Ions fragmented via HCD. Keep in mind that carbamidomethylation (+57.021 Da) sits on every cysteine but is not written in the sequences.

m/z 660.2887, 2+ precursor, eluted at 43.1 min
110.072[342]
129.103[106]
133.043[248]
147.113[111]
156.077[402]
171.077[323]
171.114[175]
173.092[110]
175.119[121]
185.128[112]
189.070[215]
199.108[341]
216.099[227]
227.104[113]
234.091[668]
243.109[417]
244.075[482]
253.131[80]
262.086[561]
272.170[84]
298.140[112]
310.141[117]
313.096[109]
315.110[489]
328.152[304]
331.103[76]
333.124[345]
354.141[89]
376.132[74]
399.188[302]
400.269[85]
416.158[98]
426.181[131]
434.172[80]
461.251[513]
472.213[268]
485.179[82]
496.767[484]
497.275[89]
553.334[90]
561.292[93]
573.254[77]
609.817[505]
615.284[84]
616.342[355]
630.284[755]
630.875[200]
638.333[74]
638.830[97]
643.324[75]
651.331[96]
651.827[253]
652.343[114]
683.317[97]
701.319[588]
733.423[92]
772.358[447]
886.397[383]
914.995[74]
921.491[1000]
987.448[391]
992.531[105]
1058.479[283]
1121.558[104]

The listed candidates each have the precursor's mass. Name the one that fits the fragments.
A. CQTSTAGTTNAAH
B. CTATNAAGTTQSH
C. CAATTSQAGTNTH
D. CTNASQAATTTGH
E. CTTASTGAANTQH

CTATNAAGTTQSH, candidate B. The number of matched b and y ions is 1 for A, 13 for B, 2 for C, 4 for D and 5 for E.

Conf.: 0.99
Annotated peaks:
mz,ion
630.284,y6
234.091,a2
701.319,y7
262.086,b2
315.110,b3-H2O
244.075,b2-H2O
772.358,y8
243.109,y2
156.077,y1
987.448,y10
886.397,y9
333.124,b3
110.072,immonium H
1058.479,y11
472.213,y4
133.043,a1
216.099,TN internal
173.092,TA internal
416.158,b4-H2O
683.317,y7-H2O
354.141,y3-NH3
434.172,b4
573.254,y5